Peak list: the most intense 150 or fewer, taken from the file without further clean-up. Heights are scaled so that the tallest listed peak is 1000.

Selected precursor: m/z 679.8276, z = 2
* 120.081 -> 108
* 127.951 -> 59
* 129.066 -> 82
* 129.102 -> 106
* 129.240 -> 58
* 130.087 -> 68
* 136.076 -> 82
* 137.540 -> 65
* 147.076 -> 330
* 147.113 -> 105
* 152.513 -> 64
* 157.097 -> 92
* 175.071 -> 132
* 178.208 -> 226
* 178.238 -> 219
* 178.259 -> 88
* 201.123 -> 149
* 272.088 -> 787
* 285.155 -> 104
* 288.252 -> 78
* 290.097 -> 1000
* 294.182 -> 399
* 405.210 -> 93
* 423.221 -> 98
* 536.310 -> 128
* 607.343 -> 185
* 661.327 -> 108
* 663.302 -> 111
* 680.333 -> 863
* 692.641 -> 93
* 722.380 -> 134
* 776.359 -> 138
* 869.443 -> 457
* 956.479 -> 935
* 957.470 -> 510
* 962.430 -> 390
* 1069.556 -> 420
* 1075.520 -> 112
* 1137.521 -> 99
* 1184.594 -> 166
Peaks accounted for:
- 147.113: y1
- 294.182: y2
- 423.221: y3
- 536.310: y4
- 607.343: y5
- 722.380: y6
- 869.443: y7
- 956.479: y8
- 1069.556: y9
- 1184.594: y10
- 175.071: b2
- 290.097: b3
- 129.102: y1-H2O
- 130.087: y1-NH3
- 405.210: y3-H2O
- 272.088: b3-H2O
- 147.076: a2
- 201.123: int(LS)
- 120.081: immonium F
First choice: SSDLSFDALEFK (prob. 99%)
Molecular formula: C61H91N13O22; Mass error: +0.4 ppm; Explained intensity: 61%; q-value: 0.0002; Measured neutral mass: 1357.641 Da; Residues the ladder does not order: none

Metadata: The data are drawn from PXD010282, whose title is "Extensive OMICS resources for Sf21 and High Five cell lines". The study's record names Spodoptera frugiperda and Trichoplusia ni. The sample: strain: High Five; material: cells; extract: tryptic peptides, high pH reversed-phase prefractionated; method: MaxQuant Andromeda peak list, HCD FTMS. The enzyme used for digestion was trypsin. Charge deconvolution was applied to those fragments whose charge was readable.